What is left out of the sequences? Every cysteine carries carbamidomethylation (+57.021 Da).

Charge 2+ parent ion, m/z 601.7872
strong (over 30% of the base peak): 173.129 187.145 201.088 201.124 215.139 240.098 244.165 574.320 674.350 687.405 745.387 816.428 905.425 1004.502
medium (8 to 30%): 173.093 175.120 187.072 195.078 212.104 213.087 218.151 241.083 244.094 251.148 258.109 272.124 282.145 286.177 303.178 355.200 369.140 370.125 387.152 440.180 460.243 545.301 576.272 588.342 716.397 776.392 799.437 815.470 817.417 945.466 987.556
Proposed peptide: EGAEAAEEIAGR 0.99
Chemical formula: C48H79N15O21
Calculated monoisotopic mass: 1201.5575 Da
Cleavages seen: 8 of 11
From protein: tryptophan--tRNA ligase (THAPSDRAFT_3461, B8BXV3)
Protein positions: 298-309
Residues whose order the peaks leave open: E1-G2, E8-I9, A10-G11
Matched peaks: y7+ 745.387, y8+ 816.428, b3-H2O+ 240.098, y6+ 674.350, y9+ 945.466, b3+ 258.109, b4-H2O+ 369.140, y5+ 545.301, b4+ 387.152, b5-H2O+ 440.180, b2+ 187.072, y3+ 303.178, y1+ 175.120, int(AEA) 272.124

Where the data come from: Proteolysis was carried out with trypsin. The instrument used was Q Exactive.